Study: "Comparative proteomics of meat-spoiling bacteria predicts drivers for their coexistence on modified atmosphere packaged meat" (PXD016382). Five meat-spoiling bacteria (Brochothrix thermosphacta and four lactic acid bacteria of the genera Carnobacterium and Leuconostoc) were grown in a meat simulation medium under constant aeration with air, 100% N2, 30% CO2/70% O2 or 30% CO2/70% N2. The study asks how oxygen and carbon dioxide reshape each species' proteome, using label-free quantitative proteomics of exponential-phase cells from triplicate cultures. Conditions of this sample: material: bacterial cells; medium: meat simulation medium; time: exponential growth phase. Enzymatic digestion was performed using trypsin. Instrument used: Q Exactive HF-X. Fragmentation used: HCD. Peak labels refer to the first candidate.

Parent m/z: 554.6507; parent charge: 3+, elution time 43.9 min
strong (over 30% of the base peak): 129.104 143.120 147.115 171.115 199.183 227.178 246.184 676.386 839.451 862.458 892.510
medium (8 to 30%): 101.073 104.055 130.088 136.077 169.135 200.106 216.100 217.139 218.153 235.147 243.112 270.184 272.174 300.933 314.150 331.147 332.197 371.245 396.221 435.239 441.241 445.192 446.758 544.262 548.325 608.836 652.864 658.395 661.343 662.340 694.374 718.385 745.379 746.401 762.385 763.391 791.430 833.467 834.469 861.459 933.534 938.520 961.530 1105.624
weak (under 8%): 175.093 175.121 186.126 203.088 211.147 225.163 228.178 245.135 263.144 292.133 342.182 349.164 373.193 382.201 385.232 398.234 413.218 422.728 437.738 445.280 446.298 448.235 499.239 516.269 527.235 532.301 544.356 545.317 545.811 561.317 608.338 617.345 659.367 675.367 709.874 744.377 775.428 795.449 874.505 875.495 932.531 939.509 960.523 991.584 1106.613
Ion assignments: y1 = 147.12; y2 = 218.15; y3 = 332.20; y4 = 445.28; y5 = 544.36; y6 = 658.40; y7 = 795.45; y7 2+ = 398.23; y8 = 892.51; y8 2+ = 446.76; y9 = 991.58; y10 = 1105.62; y11 2+ = 617.35; y12 2+ = 652.86; y13 2+ = 718.39; b2 = 227.18; y1-H2O = 129.10; y1-NH3 = 130.09; y11-NH3 2+ = 608.84; y13-NH3 2+ = 709.87; a2 = 199.18; int. AQN = 314.15; int. MAQ = 331.15; int. QNV = 342.18; int. PHN = 349.16; int. AQNV = 413.22; int. MAQN = 445.19; int. NVPH = 448.24; int. PHNVL = 561.32; int. PHNVLN = 675.37; immonium Q = 101.07; immonium M = 104.06
Interpretation: ILMAQNVPHNVLNAK
Posterior probability: 99%
Lower-ranked matches: none close
Chemical formula: C73H124N22O20S; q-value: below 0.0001; Order not shown by the fragments: none
Likely co-fragmented peptide: RDLFETVVK (2+), giving y2 = 246.18; b5 = 661.34; b6 = 762.39; b7 = 861.46; b8 = 960.52